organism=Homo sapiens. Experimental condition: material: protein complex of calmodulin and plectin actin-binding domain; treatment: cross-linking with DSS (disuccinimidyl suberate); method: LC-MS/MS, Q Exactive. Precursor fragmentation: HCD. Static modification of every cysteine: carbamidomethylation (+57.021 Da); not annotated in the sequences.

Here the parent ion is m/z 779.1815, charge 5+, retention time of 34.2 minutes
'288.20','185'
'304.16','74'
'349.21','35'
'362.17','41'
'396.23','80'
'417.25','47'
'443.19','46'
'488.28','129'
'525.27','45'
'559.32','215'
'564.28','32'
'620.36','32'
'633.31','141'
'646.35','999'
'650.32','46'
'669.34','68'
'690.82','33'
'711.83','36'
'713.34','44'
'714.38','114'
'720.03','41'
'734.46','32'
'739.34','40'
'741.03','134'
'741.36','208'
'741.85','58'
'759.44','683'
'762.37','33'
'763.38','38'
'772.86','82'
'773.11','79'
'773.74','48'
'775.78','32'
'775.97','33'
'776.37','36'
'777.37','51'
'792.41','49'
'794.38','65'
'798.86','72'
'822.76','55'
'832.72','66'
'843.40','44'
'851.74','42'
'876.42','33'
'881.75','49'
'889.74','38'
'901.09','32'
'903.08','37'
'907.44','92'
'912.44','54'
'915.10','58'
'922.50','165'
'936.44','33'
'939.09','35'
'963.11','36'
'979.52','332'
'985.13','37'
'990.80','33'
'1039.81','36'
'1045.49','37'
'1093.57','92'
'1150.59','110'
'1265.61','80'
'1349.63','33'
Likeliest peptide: RKM(ox)KDTDSEEEIREAFRVFDKDGNGYISAAELR
Match probability: 0.90
Mods: oxidation on M3; Error: -3.8 ppm; Matched intensity: 57%; Cleavages seen: 12 of 32; Measured neutral mass: 3890.871 Da
Assigned peaks:
y2+ 288.20
int. VFD 362.17
y3+ 417.25
y4+ 488.28
y5+ 559.32
y12++ 633.31
y6+ 646.35
b17+++ 713.34
y7+ 759.44
precursor-NH3^5 775.78
precursor-NH3^5 13C 775.97
y8+ 922.50
y9+ 979.52
b25+++ 990.80
y10+ 1093.57
y11+ 1150.59
y12+ 1265.61